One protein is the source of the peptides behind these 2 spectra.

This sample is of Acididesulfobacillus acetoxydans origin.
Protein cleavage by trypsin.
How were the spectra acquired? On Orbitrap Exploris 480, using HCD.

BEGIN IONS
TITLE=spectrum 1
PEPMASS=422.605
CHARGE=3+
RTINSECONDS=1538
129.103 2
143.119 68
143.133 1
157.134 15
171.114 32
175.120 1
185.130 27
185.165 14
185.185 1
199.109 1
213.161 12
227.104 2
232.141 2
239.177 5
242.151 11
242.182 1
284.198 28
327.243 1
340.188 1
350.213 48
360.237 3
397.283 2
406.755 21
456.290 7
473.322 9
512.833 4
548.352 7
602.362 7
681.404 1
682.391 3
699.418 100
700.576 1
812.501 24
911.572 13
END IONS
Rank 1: AVALVLPELKGR
Assignment confidence: 99%
Peaks accounted for: 175.120 y1, 232.141 y2, 360.237 y3, 473.322 y4, 602.362 y5, 699.418 y6, 350.213 y6^2, 812.501 y7, 406.755 y7^2, 911.572 y8, 456.290 y8^2, 512.833 y9^2, 548.352 y10^2, 171.114 b2, 242.151 b3, 681.404 y6-H2O, 682.391 y6-NH3, 143.119 a2, 157.134 AL-CO internal, 185.130 AL internal, 185.165 LV-CO internal, 199.109 PE-CO internal, 213.161 LV internal, 227.104 PE internal, 284.198 VAL internal, 340.188 LPE internal, 397.283 ALVL internal

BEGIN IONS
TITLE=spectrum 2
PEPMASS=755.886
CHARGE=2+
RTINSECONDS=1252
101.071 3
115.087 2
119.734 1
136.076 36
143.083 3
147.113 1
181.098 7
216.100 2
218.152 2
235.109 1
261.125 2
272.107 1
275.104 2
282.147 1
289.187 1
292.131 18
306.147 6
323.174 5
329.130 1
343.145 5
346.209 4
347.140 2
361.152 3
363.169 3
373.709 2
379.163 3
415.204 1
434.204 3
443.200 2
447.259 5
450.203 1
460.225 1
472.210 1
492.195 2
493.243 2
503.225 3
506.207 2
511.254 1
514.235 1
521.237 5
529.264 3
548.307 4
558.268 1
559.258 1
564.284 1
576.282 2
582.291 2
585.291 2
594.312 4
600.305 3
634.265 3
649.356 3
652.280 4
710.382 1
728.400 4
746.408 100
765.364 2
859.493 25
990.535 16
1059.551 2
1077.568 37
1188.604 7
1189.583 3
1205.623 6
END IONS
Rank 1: AAYQSMIPTTTGAAK
Assignment confidence: 99%
Peaks accounted for: 147.113 y1, 218.152 y2, 289.187 y3, 346.209 y4, 447.259 y5, 548.307 y6, 649.356 y7, 746.408 y8, 373.709 y8^2, 859.493 y9, 990.535 y10, 1077.568 y11, 1205.623 y12, 143.083 b2, 306.147 b3, 434.204 b4, 521.237 b5, 652.280 b6, 765.364 b7, 728.400 y8-H2O, 1059.551 y11-H2O, 1188.604 y12-NH3, 594.312 y12-H2O^2, 503.225 b5-H2O, 634.265 b6-H2O, 115.087 a2, 493.243 a5, 216.100 QS internal, 235.109 AY internal, 292.131 YQ internal, 329.130 QSM-H2O internal, 347.140 QSM internal, 361.152 YQS-H2O internal, 363.169 AYQ internal, 379.163 YQS internal, 450.203 AYQS internal, 460.225 QSMI internal, 529.264 PTTTGA internal, 101.071 imm. Q, 136.076 imm. Y

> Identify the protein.
Glyceraldehyde-3-phosphate dehydrogenase (DEACI_2591, A0A8S0X5T8).

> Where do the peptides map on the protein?
AAYQSMIPTTTGAAK (201-215), AVALVLPELKGR (216-227).

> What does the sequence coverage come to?
The coverage comes to 27 of 336 residues, or 8%.